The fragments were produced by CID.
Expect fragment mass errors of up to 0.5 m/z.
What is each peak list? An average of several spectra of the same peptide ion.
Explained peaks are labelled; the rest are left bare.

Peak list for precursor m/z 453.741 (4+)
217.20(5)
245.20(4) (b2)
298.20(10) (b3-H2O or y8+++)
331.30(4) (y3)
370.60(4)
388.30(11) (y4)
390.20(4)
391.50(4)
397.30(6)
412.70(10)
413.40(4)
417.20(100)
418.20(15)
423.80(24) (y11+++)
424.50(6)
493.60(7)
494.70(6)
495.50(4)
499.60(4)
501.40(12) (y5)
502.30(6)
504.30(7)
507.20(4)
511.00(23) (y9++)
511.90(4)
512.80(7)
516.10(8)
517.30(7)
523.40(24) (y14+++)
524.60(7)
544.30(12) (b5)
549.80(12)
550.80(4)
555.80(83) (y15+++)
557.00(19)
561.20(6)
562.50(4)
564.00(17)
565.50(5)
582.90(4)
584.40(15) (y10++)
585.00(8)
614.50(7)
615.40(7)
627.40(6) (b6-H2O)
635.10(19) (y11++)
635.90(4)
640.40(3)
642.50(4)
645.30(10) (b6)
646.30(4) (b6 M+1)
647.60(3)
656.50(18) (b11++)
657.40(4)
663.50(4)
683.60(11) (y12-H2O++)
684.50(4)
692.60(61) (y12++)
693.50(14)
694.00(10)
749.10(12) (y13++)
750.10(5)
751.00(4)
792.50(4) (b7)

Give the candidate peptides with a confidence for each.
FPALDTFEPRHIGPSK
Estimated confidence: very strong, 99%

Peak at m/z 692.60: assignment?
The peak at m/z 692.60 is assigned to y12++, which represents the last 12 residues (DTFEPRHIGPSK), charge 2+.

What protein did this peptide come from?
Putative glycine dehydrogenase (decarboxylating), mitochondrial (gcv2, Q09785), residues 57 to 72.

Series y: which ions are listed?
y3, y4, y5, y9, y10, y11, y12, y13, y14 and y15.

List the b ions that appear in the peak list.
b2, b5, b6, b7 and b11.